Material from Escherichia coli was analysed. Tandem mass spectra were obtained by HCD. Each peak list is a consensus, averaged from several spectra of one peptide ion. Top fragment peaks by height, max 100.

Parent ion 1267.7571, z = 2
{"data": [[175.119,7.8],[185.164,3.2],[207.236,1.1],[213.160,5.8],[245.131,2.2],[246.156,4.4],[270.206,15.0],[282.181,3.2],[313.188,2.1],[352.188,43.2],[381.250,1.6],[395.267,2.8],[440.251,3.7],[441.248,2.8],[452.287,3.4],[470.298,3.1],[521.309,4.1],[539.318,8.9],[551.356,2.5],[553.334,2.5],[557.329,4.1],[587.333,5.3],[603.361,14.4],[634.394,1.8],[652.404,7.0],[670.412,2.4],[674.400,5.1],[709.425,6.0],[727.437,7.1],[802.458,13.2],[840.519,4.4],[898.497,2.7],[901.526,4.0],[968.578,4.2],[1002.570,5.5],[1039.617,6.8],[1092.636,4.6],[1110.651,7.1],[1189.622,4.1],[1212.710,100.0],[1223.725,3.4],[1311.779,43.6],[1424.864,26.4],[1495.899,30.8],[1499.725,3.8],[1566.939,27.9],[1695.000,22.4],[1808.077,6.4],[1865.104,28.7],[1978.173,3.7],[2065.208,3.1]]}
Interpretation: VIVGTSIGLQAAIVPLTVGAAPFIAR 0.99
Mods: none
Formula: C118H200N30O31
Theoretical neutral mass: 2533.4996 Da
Residues whose order the peaks leave open: V1-I2, V3-T5, P15-L16, G19-A20, P22-I24
Ions assigned:
175.12,y1
185.16,a2
213.16,b2
245.13,internal PF
246.16,y2
313.19,internal LQA
381.25,internal AIVP
452.29,b5-H2O
470.30,b5
539.32,b6-H2O
557.33,b6
603.36,y5
652.40,b7-H2O
670.41,b7
674.40,y6
709.43,b8-H2O
727.44,b8
802.46,y8
840.52,b9
901.53,y9
968.58,b10
1002.57,y10
1039.62,b11
1092.64,b12-H2O
1110.65,b12
1212.71,y12
1223.73,b13
1311.78,y13
1424.86,y14
1495.90,y15
1566.94,y16
1695.00,y17
1808.08,y18
1865.10,y19
1978.17,y20
2065.21,y21